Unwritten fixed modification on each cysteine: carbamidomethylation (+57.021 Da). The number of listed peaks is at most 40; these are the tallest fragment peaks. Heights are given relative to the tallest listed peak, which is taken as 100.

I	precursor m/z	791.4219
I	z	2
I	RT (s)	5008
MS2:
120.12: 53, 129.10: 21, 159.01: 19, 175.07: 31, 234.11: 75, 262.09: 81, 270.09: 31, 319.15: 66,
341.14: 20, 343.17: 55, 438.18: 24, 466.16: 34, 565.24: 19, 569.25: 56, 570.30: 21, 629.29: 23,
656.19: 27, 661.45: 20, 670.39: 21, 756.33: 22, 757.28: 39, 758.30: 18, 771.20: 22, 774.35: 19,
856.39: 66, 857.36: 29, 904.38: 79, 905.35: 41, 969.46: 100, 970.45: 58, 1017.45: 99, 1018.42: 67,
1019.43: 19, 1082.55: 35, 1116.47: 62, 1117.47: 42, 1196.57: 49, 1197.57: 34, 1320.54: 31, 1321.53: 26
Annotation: 343.17 is y3 | 569.25 is y5 | 656.19 is y6 | 757.28 is y7 | 904.38 is y8 | 1017.45 is y9 | 1116.47 is y10 | 1320.54 is y12 | 262.09 is b2 | 319.15 is b3 | 466.16 is b4 | 565.24 is b5 | 129.10 is y1-H2O | 234.11 is a2 | 438.18 is a4 | 120.12 is imm F | 570.30 is y5 M+1 | 758.30 is y7 M+1 | 905.35 is y8 M+1 | 1018.42 is y9 M+1 | 1117.47 is y10 M+1 | 1321.53 is y12 M+1
Best hit: NFGFVIFTSPEPVK
Confidence in the match: very strong
Chemical formula: C77H112N16O20; Mass error: +3.4 ppm; Intensity explained: 63%; Bond coverage: 9 of 13; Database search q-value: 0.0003; From protein: Ras GTPase-activating protein-binding protein 2 (A0A913XIW7); Location: 395-408; Species: Exaiptasia diaphana; Residues the ladder does not order: N1-F2, P10-E11, P12-K14

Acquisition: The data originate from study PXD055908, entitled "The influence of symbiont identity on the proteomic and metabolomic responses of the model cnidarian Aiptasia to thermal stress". The material is from Exaiptasia diaphana. Recorded for this sample: material: host tissue fraction (symbionts removed). Protease for the digest: trypsin. Instrument: Orbitrap Fusion Lumos, HCD. The fragment scans are low resolution (about ±0.5 m/z).